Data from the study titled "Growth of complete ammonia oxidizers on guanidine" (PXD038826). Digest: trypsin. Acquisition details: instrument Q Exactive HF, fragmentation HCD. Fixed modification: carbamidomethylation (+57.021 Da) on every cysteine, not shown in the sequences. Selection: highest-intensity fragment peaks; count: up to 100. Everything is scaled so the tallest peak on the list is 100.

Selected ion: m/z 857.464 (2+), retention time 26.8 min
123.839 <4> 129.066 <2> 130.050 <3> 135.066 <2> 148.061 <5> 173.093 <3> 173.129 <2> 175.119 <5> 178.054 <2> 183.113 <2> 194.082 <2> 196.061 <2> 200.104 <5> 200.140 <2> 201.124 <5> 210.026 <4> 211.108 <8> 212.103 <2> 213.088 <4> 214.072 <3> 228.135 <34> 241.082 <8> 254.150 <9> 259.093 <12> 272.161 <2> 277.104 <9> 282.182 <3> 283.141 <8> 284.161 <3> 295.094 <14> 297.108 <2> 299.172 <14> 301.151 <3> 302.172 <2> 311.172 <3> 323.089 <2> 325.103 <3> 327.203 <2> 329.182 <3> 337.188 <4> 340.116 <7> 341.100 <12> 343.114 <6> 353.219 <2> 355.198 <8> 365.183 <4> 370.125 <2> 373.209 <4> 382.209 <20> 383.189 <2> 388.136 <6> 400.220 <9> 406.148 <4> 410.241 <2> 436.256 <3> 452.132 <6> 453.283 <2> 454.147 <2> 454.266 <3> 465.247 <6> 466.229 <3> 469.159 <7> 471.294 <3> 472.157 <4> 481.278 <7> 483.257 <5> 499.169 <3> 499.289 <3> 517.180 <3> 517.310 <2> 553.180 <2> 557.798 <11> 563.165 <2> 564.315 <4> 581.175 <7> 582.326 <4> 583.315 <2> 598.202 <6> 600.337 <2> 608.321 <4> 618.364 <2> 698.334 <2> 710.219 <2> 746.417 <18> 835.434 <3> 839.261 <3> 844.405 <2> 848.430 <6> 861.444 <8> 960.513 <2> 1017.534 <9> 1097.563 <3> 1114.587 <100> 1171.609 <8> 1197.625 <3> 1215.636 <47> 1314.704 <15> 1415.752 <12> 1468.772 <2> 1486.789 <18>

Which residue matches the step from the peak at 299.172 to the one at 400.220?
The gap amounts to 101.048; the matching residue is threonine (T) at residue mass 101.048.

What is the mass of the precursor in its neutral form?
M = (m/z − 1.00728) × 2 = 1712.913 Da.

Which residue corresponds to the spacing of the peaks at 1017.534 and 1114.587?
Gap: 97.053 | Match: proline (P) | Residue mass: 97.053

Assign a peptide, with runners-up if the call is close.
1. VQATVTPGVDQTTQLR 99%

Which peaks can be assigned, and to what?
- 1114.587: y10+
- 1215.636: y11+
- 228.135: b2+
- 382.209: b4-H2O+
- 746.417: y6+
- 1486.789: y14+
- 1314.704: y12+
- 299.172: b3+
- 1415.752: y13+
- 557.798: y10++
- 400.220: b4+
- 254.150: int. PGV
- 1017.534: y9+
- 283.141: int. QAT-H2O
- 355.198: int. VTPG
- 861.444: y7+
- 211.108: b2-NH3+
- 481.278: b5-H2O+
- 201.124: int. TV
- 175.119: y1+
- 200.104: int. QA
- 582.326: b6-H2O+
- 608.321: y11++
- 373.209: int. ATVT
- 1197.625: b12+
- 173.093: int. AT
- 1097.563: y10-NH3+
- 499.289: b5+
- 284.161: int. TVT-H2O
- 301.151: int. QAT
- 471.294: a5+
- 583.315: b6-NH3+
- 383.189: b4-NH3+
- 173.129: int. TV-CO
- 302.172: int. TVT
- 960.513: y8+
- 600.337: b6+
- 183.113: int. TV-H2O
- 272.161: int. ATV
- 618.364: y5+
- 517.310: y4+
- 1468.772: y14-H2O+
- 200.140: a2+

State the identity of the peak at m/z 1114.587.
The peak at m/z 1114.587 is the ion y10+, which here means the last 10 residues (PGVDQTTQLR), charge 1+.